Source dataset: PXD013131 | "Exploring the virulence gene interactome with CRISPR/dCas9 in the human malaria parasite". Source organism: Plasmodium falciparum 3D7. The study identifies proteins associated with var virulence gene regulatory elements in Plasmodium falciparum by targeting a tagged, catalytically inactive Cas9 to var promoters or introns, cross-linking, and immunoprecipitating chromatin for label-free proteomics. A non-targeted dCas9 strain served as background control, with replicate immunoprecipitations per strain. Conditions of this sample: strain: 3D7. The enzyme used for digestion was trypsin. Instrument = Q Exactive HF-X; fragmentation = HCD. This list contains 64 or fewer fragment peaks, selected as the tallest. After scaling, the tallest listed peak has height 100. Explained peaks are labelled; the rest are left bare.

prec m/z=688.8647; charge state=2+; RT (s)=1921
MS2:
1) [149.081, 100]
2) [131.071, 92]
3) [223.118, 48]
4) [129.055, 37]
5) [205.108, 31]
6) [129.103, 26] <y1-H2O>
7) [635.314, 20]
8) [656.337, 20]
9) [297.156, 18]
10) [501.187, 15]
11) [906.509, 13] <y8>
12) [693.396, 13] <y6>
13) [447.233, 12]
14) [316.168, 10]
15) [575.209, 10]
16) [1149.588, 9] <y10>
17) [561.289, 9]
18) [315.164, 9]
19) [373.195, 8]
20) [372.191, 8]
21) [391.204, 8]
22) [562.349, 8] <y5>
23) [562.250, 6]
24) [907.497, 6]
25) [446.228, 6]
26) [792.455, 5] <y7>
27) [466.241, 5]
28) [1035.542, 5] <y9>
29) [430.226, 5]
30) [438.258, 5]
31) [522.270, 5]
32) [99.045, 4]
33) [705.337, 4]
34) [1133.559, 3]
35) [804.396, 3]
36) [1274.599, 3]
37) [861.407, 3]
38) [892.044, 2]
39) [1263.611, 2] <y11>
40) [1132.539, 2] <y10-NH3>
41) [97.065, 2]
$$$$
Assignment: LNNENVMSSLKK
Confidence: 0.90
Modifications: none
Chemical formula: C57H101N17O20S
Mass error: +1.4 ppm
Matched intensity: 14%
Bonds covered: 7 of 11
Source protein: UDP-galactose transporter, putative (PF3D7_1113300, Q8IIM9)
Protein positions: 86-97
Precursor neutral mass: 1375.715 Da
Stretches of unproven order: S8-K12